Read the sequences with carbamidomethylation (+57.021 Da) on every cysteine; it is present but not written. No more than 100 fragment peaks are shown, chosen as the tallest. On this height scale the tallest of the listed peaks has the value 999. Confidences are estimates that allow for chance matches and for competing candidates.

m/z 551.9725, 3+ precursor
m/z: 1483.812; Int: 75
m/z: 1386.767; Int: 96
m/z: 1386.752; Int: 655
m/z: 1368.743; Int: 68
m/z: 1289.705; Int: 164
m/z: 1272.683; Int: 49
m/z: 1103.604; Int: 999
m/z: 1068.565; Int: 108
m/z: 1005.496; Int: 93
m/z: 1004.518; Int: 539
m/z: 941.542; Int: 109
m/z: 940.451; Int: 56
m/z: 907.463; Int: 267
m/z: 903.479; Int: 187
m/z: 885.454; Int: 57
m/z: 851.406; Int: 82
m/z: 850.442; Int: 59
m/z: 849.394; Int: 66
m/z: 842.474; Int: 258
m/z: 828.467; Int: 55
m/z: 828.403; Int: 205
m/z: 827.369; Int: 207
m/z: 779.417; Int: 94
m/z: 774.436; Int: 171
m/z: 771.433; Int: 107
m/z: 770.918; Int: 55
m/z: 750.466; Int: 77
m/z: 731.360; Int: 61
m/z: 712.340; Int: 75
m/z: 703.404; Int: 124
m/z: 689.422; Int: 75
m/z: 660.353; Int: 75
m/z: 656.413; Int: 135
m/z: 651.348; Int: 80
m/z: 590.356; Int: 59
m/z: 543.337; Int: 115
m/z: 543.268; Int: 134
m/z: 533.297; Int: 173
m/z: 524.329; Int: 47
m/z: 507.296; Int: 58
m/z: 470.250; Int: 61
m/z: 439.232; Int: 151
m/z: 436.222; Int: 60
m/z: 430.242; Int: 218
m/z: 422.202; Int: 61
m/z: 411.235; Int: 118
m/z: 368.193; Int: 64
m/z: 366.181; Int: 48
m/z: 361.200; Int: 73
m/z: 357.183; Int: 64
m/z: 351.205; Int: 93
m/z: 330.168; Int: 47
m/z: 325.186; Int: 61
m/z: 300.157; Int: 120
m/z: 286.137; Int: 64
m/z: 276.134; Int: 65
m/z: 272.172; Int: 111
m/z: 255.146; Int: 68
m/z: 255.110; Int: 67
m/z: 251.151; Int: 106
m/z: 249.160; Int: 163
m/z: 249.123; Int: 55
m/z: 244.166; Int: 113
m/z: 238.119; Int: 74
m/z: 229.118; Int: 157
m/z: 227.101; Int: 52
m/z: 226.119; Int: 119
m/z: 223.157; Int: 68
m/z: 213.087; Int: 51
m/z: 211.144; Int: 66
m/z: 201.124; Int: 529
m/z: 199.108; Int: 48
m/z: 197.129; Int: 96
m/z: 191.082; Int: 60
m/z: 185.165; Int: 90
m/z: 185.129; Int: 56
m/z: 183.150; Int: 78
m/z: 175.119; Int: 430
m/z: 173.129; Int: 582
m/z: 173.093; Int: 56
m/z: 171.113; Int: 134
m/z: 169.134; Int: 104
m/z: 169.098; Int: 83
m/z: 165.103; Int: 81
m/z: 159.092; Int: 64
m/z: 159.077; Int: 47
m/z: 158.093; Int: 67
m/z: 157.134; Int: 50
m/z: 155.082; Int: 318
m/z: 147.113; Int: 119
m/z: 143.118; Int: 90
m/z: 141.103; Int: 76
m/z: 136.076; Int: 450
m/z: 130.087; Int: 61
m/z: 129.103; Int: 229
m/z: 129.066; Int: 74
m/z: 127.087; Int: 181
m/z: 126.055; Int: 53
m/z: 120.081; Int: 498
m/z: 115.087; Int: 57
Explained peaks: y1 +R (175.119); y2 +P (272.172); y4 +GT (430.242); y6 +LL (656.413); y7 +D (771.433); y8 +A (842.474); y9 +V (941.542); y12 +PNH (1289.705); y13 +P (1386.752); y14 +P (1483.812); y15^2+ +G (770.918); b2 +IG (171.113); y1-NH3 (158.093); y2-NH3 (255.146); y12-NH3 (1272.683); y13-H2O (1368.743); a2 (143.118); internal-ADL (300.157); internal-PPPNH (543.268)
Candidate: IGPPPNHVADLLGTPR
ID confidence: 0.99
Modifications: none
Monoisotopic mass: 1652.8998 Da
Mass error: -2.5 ppm
Backbone bonds with an ion: 11 of 15
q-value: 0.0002
Protein match: HTH-type transcriptional regulator YegW (yegW, A0ABY3Z6J0)
Position in protein: 109-124
Organism: Streptomyces rimosus
Observed mass: 1652.896 Da

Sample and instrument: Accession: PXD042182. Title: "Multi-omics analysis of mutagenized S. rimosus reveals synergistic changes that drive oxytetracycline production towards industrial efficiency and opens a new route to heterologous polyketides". Sample organism: Streptomyces rimosus subsp. rimosus. Protein cleavage by trypsin. MS used: Q Exactive HF. Charge deconvolution was applied to those fragments whose charge was readable.